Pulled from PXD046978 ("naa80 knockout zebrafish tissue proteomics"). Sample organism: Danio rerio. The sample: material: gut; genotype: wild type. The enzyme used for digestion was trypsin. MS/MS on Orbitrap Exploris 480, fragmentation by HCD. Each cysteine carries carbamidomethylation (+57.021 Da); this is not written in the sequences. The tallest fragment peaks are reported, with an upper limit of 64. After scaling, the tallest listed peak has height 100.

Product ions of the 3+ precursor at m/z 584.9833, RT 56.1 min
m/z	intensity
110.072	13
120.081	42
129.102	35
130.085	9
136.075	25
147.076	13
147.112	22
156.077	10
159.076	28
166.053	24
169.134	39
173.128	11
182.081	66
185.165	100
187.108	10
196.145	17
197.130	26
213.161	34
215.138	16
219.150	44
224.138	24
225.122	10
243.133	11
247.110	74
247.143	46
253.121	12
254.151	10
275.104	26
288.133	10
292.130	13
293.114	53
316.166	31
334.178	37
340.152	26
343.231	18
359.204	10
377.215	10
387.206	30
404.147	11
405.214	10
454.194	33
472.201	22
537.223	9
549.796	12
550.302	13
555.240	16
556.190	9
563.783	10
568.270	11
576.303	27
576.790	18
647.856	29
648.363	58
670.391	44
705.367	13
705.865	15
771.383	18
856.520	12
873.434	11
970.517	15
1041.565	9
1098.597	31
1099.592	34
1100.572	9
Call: VIMDPVGADGKPQLGQK, probability 0.99
Modified residues: none
Formula: C76H129N21O24S
Calculated monoisotopic mass: 1751.9240 Da
Explained intensity: 28%
Bond coverage: 8 of 16
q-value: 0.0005
Source protein: Major vault protein (mvp, Q6P3L0)
Observed mass: 1751.928 Da
Specificity: one end was not made by the enzyme
Assigned peaks: y1-H2O = 129.102, y1-NH3 = 130.085, y1 = 147.112, a2 = 185.165, b2 = 213.161, internal PVG = 254.151, y11++ = 549.796, y11++ 13C = 550.302, y13++ = 647.856, y6 = 670.391, y14++ = 705.367, y14++ 13C = 705.865, y9 = 970.517, y10 = 1041.565, y11 = 1098.597, y11 13C = 1099.592